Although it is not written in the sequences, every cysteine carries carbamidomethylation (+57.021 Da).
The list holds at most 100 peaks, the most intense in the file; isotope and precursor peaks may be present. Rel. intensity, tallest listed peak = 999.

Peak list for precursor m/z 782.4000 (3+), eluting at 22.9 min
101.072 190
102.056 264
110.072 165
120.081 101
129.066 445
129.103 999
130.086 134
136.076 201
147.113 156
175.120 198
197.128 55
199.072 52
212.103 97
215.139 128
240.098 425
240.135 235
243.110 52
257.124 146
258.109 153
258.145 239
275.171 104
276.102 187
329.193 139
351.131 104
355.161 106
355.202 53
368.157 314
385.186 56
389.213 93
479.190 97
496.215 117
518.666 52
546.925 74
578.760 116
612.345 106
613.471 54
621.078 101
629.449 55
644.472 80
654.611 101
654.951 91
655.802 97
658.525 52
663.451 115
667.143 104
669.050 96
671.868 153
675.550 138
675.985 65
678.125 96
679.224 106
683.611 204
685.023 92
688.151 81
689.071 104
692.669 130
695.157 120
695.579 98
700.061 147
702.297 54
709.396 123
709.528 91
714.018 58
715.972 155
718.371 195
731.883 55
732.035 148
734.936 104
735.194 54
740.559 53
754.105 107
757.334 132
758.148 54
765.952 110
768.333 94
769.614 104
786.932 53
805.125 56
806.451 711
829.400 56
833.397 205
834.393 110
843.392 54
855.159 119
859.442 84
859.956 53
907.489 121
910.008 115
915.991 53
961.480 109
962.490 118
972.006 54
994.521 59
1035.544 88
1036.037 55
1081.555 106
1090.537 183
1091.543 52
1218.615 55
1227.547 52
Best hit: EQQQ(deam)IEKEIKEKDSELNQK (confidence 0.80); alternatively EQQQIEKEIKEKDSELNQK via the M+1 peak (confidence 0.15)
The 1 Da shift has two readings: isotope or deamidation.
Source protein: Structural maintenance of chromosomes protein 1A (SMC1A, Q14683); Protein positions: 276-294; Organism: Homo sapiens; Neutral mass: 2344.178 Da
Fragment matches for the first candidate: 101.072 is imm. Q | 102.056 is a1 | 129.103 is y1-H2O | 130.086 is y1-NH3 | 147.113 is y1 | 240.098 is b2-H2O | 258.109 is b2 | 258.145 is y2-NH3 | 275.171 is y2 | 368.157 is b3-H2O | 389.213 is y3 | 718.371 is y6 | 757.334 is b6 | 833.397 is y7 | 834.393 is y7 iso1 | 859.442 is y14(2+) | 915.991 is y15(2+) | 972.006 is y16-NH3(2+) | 1035.544 is y17-H2O(2+) | 1036.037 is y17-H2O(2+) iso1 | 1090.537 is y9 | 1091.543 is y9 iso1

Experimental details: The sample was obtained from Homo sapiens. Conditions of this sample: material: peripheral blood mononuclear cells; treatment: inflammatory stimulation; extract: nuclear proteins; method: Q Exactive LC-MS/MS. enzyme=trypsin. Fragmentation = HCD.